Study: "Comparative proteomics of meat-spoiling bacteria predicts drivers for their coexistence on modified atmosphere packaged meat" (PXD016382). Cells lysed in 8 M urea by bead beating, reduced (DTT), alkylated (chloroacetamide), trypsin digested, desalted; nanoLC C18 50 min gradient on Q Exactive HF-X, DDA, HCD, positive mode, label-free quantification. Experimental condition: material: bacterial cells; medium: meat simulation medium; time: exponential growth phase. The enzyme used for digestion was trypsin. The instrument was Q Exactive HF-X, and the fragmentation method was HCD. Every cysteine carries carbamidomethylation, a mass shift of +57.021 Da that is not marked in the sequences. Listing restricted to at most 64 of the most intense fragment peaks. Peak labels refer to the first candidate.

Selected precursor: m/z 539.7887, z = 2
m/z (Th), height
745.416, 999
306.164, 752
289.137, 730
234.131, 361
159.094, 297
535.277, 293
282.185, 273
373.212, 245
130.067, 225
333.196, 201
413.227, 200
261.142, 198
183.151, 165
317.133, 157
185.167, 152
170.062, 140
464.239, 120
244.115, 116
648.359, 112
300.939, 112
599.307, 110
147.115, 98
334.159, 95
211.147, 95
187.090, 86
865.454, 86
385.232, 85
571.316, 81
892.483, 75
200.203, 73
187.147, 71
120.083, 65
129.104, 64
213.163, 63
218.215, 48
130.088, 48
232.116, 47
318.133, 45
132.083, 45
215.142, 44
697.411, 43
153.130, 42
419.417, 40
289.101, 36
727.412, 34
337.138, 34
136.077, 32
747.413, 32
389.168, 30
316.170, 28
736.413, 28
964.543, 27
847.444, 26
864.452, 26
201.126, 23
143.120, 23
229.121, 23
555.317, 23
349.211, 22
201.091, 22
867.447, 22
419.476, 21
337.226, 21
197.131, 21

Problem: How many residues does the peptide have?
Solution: 8 residues.

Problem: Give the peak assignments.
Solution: F immonium (120.083), y1-H2O (129.104), y1-NH3 (130.088), y1 (147.115), W immonium (159.094), int. PI-CO (183.151), int. PI (211.147), int. PIA (282.185), a2 (306.164), y2-NH3 (316.170), int. MW (318.133), y2 (333.196), b2 (334.159), y6++ (373.212), int. AMW (389.168), int. PIAM (413.227), y3 (464.239), y4 (535.277), int. PIAMW (599.307), y5 (648.359), y6 (745.416), y7 (892.483)

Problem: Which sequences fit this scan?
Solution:
- WFPIAMWK (0.99)

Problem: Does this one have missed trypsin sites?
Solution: Zero missed sites.

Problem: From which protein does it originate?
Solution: ABC transporter permease (CKN69_08175, A0A2R7ZZY5, Carnobacterium divergens), residues 163 to 170 (shared; other genes: 1).